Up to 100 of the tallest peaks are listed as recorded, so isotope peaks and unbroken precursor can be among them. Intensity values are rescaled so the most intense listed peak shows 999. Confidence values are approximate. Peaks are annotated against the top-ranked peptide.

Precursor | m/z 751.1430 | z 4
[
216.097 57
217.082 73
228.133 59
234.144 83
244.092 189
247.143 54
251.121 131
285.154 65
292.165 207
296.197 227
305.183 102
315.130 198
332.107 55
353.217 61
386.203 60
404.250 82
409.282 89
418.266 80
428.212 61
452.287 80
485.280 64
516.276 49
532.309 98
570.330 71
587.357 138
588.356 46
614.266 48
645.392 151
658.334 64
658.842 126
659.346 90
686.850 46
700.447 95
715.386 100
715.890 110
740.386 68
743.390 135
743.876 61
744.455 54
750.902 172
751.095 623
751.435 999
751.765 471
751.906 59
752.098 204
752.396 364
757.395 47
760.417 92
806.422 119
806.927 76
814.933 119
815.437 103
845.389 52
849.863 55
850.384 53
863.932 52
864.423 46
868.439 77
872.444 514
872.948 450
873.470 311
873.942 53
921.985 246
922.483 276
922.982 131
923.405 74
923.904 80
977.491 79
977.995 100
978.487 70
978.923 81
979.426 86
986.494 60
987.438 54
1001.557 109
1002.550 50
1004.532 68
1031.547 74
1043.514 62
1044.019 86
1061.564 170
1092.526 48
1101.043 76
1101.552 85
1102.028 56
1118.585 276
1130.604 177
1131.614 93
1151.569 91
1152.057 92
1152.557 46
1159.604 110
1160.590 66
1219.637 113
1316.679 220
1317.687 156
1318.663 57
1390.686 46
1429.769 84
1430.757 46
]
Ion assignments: y3 +KEK 404.250 | y4 +Q 532.309 | y5 +L 645.392 | y6 +V 744.455 | y8 +EQ 1001.557 | y9 +E 1130.604 | y10 +W 1316.679 | y10²⁺ 658.842 | y11 +L 1429.769 | y11²⁺ 715.386 | y13²⁺ +QA 814.933 | y14²⁺ +D 872.444 | y15²⁺ +V 921.985 | y17²⁺ +DQ 1043.514 | y18²⁺ +D 1101.043 | y19²⁺ +T 1151.569 | b2 +YK 292.165 | b5 +PVV 587.357 | b6 +L 700.447 | b9 +TDD 1031.547 | b9²⁺ 516.276 | b10 +Q 1159.604 | y13-NH3²⁺ 806.422 | y14-NH3²⁺ 863.932 | y16-NH3²⁺ 977.491 | y18-NH3²⁺ 1092.526 | b5-NH3 570.330 | int DQ-CO 216.097 | int TD 217.082 | int QV 228.133 | int DQ 244.092 | int PVV 296.197 | int DQA 315.130 | int TDD 332.107 | int QKE 386.203 | int PVVL 409.282 | int DQAL 428.212 | b5+i 588.356 | y10²⁺+i 659.346 | y11²⁺+i 715.890 | y13-NH3²⁺+i 806.927 | y13²⁺+i 815.437 | y14²⁺+i 872.948 | y15²⁺+i 922.483 | y15²⁺+2i 922.982 | y16-NH3²⁺+i 977.995 | y17²⁺+i 1044.019 | y18²⁺+i 1101.552 | y9+i 1131.614 | y10+i 1317.687
Suggested sequence: YKPVVLTDDQVDQALWEEQVLQKEK (very high, 99%)
Modified residues: none | Elemental formula: C135H213N33O44 | Calculated monoisotopic mass: 3000.5444 Da | Precursor mass error: -0.5 ppm | Intensity explained: 49% | Source protein: Mitochondrial import inner membrane translocase subunit Tim29 (TIMM29, Q9BSF4) | Position in protein: 217-241 | Protein's organism: Homo sapiens | Measured neutral mass: 3000.543 Da

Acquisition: The sample was taken from Homo sapiens. Sample details: strain: HEK293; material: cell lysate; extract: GFP-Trap affinity pull-down. Proteins were proteolysed with trypsin. Note that the data were acquired on Q Exactive HF-X with HCD fragmentation.